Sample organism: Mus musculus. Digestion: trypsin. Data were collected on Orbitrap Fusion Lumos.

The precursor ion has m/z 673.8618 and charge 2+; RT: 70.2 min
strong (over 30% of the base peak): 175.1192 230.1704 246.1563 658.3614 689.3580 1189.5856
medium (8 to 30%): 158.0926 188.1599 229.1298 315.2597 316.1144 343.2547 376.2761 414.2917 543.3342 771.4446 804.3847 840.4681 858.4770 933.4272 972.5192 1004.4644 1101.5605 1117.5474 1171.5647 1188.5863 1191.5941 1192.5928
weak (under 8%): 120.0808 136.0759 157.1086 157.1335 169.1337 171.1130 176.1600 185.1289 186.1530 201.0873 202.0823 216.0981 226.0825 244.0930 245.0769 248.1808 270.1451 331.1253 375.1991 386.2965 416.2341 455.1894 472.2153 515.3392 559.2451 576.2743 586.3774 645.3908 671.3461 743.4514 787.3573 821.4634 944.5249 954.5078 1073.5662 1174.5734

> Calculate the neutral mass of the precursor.
Applying (m/z − 1.00728) × 2 yields 1345.709 Da.

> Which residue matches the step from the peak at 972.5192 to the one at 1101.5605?
Spacing 129.0413 -> glutamate (E), residue mass 129.0426.

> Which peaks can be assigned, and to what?
y1 175.1192
y2 246.1563
y3 375.1991
y5 576.2743
y6 689.3580
y7 804.3847
y8 933.4272
y9 1004.4644
b1 343.2547
b2 414.2917
b3 543.3342
b4 658.3614
b5 771.4446
b6 858.4770
b7 972.5192
b8 1101.5605
y1-H2O 157.1086
y1-NH3 158.0926
y2-NH3 229.1298
y4-NH3 472.2153
y5-NH3 559.2451
y6-H2O 671.3461
y7-NH3 787.3573
b6-H2O 840.4681
b7-H2O 954.5078
a1 315.2597
a2 386.2965
a3 515.3392
a5 743.4514
a7 944.5249
a8 1073.5662
internal AE 201.0873
internal SN 202.0823
internal NE-CO 216.0981
internal NE-H2O 226.0825
internal NE 244.0930
internal ED 245.0769
internal AED 316.1144
internal SNE 331.1253
whole tag 230.1704

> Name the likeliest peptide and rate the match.
1. [TMT6plex]-LAEDLSNEAR | 99%

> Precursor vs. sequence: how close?
Computed m/z 673.8593, giving +3.7 ppm error.

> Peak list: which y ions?
y1, y2, y3, y5, y6, y7, y8 and y9.

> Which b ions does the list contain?
b1, b2, b3, b4, b5, b6, b7 and b8.